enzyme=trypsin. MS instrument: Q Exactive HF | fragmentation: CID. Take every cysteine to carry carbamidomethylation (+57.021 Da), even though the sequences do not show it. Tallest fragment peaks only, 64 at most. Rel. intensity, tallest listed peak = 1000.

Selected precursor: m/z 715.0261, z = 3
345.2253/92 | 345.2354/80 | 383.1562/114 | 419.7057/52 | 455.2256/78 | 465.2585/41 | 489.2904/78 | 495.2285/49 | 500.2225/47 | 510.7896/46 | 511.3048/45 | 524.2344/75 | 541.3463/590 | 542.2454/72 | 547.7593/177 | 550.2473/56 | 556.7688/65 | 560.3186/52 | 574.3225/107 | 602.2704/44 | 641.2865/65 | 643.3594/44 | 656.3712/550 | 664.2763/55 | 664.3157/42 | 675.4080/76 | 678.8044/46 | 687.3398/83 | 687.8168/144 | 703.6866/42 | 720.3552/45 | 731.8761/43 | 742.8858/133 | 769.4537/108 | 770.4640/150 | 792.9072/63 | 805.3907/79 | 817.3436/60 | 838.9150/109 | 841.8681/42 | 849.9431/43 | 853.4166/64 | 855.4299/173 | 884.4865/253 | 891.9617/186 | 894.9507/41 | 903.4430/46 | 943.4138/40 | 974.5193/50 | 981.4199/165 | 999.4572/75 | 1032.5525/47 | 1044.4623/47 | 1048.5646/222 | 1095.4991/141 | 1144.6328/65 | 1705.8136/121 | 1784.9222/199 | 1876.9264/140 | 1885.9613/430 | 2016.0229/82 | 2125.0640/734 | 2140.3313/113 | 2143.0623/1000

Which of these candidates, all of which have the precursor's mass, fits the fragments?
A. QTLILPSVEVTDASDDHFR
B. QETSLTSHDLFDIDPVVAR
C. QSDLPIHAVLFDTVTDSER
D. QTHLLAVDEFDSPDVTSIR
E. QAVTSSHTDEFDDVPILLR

(B)

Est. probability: 99%
Peak annotations:
345.2253: y(3)
500.2225: b(9)++
541.3463: y(5)
542.2454: b(5)-NH3
547.7593: b(10)-H2O++
556.7688: b(10)++
656.3712: y(6)
678.8044: b(12)-H2O++
687.8168: b(12)++
769.4537: y(7)
792.9072: y(14)++
841.8681: b(15)-NH3++
884.4865: y(8)
981.4199: b(9)-H2O
999.4572: b(9)
1095.4991: b(10)-NH3
1144.6328: y(10)
1784.9222: y(16)
1885.9613: y(17)
2143.0623: parent